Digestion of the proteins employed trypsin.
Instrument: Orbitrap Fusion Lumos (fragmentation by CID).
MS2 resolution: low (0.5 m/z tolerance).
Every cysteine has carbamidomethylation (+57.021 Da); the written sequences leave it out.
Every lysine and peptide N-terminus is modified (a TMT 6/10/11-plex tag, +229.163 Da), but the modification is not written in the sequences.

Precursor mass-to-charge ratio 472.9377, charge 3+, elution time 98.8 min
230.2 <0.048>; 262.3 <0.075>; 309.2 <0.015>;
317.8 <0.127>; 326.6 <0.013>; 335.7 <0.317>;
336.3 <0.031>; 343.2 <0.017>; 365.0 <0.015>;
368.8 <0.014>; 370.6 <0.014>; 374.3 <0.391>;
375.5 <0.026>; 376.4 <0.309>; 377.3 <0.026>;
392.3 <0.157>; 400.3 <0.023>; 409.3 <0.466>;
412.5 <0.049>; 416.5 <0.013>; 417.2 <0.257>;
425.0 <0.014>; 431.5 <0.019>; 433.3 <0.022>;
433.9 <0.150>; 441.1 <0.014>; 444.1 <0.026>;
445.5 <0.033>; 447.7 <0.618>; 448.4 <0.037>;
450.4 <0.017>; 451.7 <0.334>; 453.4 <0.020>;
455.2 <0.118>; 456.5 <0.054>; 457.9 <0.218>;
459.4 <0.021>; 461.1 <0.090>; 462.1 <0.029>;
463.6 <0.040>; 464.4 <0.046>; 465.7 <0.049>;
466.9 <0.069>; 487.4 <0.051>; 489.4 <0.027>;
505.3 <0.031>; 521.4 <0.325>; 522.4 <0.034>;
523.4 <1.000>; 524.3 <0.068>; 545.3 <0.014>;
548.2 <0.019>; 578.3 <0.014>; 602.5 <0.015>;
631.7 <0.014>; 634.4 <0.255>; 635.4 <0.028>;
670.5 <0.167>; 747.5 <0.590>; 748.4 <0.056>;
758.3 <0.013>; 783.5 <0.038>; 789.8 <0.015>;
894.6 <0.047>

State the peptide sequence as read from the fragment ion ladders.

A neutral mass of 1415.791 Da follows from the precursor at m/z 472.9377 with charge 3+.

We read the y series from the C-terminus, starting from water plus a proton (19.018):
y1 376.4: +357.4 = K(+229.16)
y2 523.4: +147.0 = possibly F, or M(+15.99)
y3 670.5: +147.1 = F
y4 783.5: +113.0 = L/I
Spacing between the final y ion and MH+: 633.3 = a gap, left open

Here is the b series, read from the N-terminus and starting from a proton (1.007):
b? 487.4: +486.4 = maybe A + W, or C(+57.02) + P, or E + Q, or R + T, after taking off the terminal +229.16; order not shown
b? 634.4: +147.0 = possibly F, or M(+15.99)
b? 747.5: +113.1 = L/I
b? 894.6: +147.1 = F
From the last b ion to the whole peptide (MH+ - H2O): 504.2 = maybe F + K(+229.16), or K(+229.16) + M(+15.99); order not shown

What the steps support is (486.4 Da)(147.0 Da)LF(147.0 Da)K; they leave the rest open. Each L may be isoleucine.

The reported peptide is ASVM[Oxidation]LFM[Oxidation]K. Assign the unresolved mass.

- [TMT6plex]-ASV: calculated 486.300, observed 486.4
- M[Oxidation]: calculated 147.035, observed 147.0
- M[Oxidation]: calculated 147.035, observed 147.0
Its calculated mass is 1415.792 Da, and the precursor gives 1415.791.

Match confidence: high, 99%
Annotated peaks:
376.4	y1
523.4	y2
262.3	y2++
670.5	y3
335.7	y3++
783.5	y4
392.3	y4++
487.4	b3
634.4	b4
317.8	b4++
747.5	b5
374.3	b5++
894.6	b6
447.7	b6++
521.4	b7++
459.4	a3
377.3	y1 isotope
524.3	y2 isotope
635.4	b4 isotope
748.4	b5 isotope